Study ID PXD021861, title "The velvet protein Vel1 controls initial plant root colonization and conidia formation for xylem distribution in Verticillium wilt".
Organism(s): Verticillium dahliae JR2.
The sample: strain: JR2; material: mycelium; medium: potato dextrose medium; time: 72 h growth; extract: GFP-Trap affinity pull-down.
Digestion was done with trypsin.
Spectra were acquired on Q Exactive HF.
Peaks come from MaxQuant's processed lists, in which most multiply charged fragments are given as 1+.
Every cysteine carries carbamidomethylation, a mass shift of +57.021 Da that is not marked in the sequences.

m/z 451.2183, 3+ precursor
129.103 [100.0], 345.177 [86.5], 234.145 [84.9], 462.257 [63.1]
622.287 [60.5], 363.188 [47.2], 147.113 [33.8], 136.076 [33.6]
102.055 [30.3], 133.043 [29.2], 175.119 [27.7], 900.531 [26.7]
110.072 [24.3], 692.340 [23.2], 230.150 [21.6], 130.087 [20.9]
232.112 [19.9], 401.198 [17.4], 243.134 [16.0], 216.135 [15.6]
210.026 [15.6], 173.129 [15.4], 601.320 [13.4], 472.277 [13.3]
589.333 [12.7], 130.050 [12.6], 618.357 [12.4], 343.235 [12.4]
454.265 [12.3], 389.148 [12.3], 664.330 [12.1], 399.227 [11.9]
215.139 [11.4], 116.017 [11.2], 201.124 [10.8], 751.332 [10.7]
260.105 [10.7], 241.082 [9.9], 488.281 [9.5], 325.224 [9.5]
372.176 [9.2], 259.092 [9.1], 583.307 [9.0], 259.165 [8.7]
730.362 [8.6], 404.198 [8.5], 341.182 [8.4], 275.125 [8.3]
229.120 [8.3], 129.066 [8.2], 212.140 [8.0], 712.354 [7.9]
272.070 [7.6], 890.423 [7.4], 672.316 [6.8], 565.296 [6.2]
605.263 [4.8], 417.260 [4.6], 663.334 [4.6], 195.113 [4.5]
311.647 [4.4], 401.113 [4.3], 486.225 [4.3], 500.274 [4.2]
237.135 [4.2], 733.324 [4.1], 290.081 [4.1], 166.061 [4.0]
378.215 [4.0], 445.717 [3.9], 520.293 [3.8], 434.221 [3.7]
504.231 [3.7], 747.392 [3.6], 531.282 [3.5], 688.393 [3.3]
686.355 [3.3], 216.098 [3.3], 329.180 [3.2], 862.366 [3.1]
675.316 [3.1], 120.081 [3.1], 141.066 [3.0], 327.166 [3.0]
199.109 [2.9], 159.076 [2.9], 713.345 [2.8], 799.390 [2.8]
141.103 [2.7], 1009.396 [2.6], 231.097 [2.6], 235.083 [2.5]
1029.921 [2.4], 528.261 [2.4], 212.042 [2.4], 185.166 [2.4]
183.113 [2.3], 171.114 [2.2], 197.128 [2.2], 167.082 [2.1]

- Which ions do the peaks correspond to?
  147.113 -> y_1 | 234.145 -> y_2 | 363.188 -> y_3 | 462.257 -> y_4 | 622.287 -> y_5 | 311.647 -> y_5^2 | 751.332 -> y_6 | 230.150 -> b_2 | 343.235 -> b_3 | 472.277 -> b_4 | 601.320 -> b_5 | 730.362 -> b_6 | 129.103 -> y_1-H2O | 130.087 -> y_1-NH3 | 216.135 -> y_2-H2O | 345.177 -> y_3-H2O | 605.263 -> y_5-NH3 | 733.324 -> y_6-H2O | 862.366 -> y_7-H2O | 212.140 -> b_2-H2O | 325.224 -> b_3-H2O | 454.265 -> b_4-H2O | 583.307 -> b_5-H2O | 712.354 -> b_6-H2O | 486.225 -> b_8-H2O^2 | 201.124 -> internal VE-CO | 215.139 -> internal LE-CO | 229.120 -> internal VE | 231.097 -> internal EE-CO | 232.112 -> internal CV-CO | 241.082 -> internal EE-H2O | 243.134 -> internal LE | 259.092 -> internal EE | 260.105 -> internal CV | 272.070 -> internal EC-H2O | 290.081 -> internal EC | 372.176 -> internal LEE | 389.148 -> internal ECV | 500.274 -> internal KLEE | 102.055 -> imm(E) | 133.043 -> imm(C(cam))

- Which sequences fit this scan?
  TKLEEECVESK
Reliability: 99%

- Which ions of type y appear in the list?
  y1, y2, y3, y4, y5 and y6.

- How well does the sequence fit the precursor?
  By calculation the m/z is 451.2185, which means an error of -0.5 ppm.

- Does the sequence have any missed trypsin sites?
  Missed cleavage count: 1; located after K2.

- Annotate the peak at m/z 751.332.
  Peak m/z 751.332 -> y_6: the last 6 residues (ECVESK), charge 1+.